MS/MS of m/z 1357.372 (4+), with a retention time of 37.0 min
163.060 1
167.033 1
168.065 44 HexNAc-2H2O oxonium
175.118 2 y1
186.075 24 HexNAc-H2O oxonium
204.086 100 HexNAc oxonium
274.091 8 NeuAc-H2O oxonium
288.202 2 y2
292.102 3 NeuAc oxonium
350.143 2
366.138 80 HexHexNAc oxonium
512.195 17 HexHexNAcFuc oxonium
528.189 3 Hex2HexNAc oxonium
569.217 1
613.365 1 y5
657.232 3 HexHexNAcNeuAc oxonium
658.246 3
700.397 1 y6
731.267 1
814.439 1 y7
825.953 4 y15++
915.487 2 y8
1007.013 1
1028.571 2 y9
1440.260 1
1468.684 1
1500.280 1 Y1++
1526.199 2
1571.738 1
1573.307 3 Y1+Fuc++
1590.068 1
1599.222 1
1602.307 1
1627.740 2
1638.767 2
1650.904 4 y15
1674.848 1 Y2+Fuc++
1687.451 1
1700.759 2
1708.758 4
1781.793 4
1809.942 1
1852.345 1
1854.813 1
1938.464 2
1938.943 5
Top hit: RSN[+2627.9465]YTPITNVPPEVTVLTNSPVELR as its M+2 isotope (very likely, 90%)
Modifications: an N-glycan of composition HexNAc6Hex6Fuc1NeuAc1 on N3; Explained intensity: 87%; Cleavages seen: 8 of 24; Measured neutral mass: 5425.459 Da (M+2 peak)

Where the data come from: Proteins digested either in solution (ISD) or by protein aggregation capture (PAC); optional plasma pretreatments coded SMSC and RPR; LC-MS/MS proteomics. The digest was prepared with trypsin. The experiment used HCD for fragmentation.